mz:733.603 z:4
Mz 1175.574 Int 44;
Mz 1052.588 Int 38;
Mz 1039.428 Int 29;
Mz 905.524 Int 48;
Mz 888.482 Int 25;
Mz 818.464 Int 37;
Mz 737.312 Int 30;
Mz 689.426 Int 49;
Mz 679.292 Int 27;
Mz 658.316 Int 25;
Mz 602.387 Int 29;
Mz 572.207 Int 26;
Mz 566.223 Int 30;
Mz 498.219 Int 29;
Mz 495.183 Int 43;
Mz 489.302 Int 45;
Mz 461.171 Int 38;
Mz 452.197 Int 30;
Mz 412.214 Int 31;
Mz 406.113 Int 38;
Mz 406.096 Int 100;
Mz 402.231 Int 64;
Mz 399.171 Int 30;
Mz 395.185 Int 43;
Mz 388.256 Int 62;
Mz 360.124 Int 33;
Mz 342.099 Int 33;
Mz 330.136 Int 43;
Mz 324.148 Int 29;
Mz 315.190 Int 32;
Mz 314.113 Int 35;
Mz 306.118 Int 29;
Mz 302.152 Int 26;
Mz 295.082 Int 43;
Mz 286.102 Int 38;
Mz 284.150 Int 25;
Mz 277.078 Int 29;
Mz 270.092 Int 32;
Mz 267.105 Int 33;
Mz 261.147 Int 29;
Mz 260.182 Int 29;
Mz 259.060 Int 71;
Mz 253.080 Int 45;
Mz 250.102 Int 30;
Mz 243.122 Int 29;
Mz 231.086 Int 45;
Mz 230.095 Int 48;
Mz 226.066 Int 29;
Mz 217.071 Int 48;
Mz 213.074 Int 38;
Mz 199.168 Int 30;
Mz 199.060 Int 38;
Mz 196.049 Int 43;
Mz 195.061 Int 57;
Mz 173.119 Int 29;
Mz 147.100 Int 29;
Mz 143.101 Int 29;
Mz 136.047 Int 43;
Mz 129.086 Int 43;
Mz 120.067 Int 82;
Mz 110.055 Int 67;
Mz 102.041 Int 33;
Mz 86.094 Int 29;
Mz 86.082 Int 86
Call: EM(+15.99)M(+15.99)FTSNQAHDQNITVFSESLTGAIK 60%
Observed mass: 2930.383 Da
Labelled peaks: 86.09 = imm(L/I) | 360.12 = b(3)-64 | 388.26 = y(4) | 406.11 = b(3)-18 | 489.30 = y(5) | 602.39 = y(6) | 689.43 = y(7) | 818.46 = y(8) | 888.48 = y(9)-17

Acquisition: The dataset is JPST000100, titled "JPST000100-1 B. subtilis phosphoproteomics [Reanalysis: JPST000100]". This sample is of Bacillus subtilis origin. The sample: extract: phosphopeptide enrichment. Enzyme: trypsin. MS instrument: TripleTOF 5600.